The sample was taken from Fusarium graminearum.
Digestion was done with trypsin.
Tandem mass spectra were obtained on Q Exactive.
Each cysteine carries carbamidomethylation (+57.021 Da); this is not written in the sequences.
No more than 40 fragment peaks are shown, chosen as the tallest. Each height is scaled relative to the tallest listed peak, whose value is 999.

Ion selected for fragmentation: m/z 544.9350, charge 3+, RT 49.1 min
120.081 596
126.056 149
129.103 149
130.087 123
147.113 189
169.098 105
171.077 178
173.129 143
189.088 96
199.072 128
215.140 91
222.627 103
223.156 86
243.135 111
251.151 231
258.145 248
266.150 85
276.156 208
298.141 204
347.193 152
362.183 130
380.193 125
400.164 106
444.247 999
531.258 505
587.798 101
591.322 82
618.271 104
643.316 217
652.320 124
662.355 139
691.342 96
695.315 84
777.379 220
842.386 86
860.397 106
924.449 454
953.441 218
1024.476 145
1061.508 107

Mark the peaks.
y1 147.113 | y2 276.156 | y3 347.193 | y4 444.247 | y4^2 222.627 | y6 662.355 | y7 777.379 | y8 924.449 | y9 1061.508 | y9^2 531.258 | y10^2 587.798 | y11^2 652.320 | y1-H2O 129.103 | y1-NH3 130.087 | y2-H2O 258.145 | y11-H2O^2 643.316 | b2-H2O 199.072 | b6-H2O 691.342 | b8-H2O 953.441 | b9-H2O 1024.476 | a2 189.088 | internal-PA 169.098 | internal-LE-CO 215.140 | internal-LH-CO 223.156 | internal-LE 243.135 | internal-LH 251.151 | internal-PAE 298.141 | internal-ELH-H2O 362.183 | internal-ELH 380.193 | internal-HFD 400.164 | Imm-F 120.081

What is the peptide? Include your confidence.
ESLELHFDAFPAEK, very strong